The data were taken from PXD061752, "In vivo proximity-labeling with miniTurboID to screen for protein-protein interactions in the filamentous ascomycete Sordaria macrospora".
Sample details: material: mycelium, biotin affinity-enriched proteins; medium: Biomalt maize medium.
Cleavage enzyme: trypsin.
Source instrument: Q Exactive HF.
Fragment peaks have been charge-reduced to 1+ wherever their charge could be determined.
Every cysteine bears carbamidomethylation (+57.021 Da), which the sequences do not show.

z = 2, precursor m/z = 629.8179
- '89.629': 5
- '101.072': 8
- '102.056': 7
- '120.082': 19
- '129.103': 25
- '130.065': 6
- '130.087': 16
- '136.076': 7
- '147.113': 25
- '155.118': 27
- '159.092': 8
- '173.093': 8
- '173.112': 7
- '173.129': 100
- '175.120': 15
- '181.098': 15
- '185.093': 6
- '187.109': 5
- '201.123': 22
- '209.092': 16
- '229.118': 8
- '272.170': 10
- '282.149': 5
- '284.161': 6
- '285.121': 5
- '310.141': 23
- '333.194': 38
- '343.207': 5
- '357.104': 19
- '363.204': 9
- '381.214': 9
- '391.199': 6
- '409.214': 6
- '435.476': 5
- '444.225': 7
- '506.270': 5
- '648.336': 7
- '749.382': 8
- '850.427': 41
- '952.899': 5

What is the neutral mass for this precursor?
Multiplying (m/z − 1.00728) by 2 gives a neutral mass of 1257.621 Da.

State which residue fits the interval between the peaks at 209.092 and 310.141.
For a gap of 101.049, the match is threonine (T), with residue mass 101.048.

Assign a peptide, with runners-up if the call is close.
(pyro)-QPTVTTSVEWK, 99%

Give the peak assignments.
y_7	850.427
y_2	333.194
y_1-H2O	129.103
y_1	147.113
b_3	310.141
y_1-NH3	130.087
b_2	209.092
a_2	181.098
a_4	381.214
y_6	749.382
imm(W)	159.092
imm(Q)	101.072
y_5	648.336
y_3-H2O	444.225
imm(E)	102.056
b_4-H2O	391.199
b_4	409.214
a_3	282.149

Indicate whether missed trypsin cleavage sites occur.
No missed cleavages.

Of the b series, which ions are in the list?
b2, b3 and b4.

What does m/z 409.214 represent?
m/z 409.214, ion b_4, the first 4 residues (QPTV), charge 1+.

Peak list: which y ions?
y1, y2, y5, y6 and y7.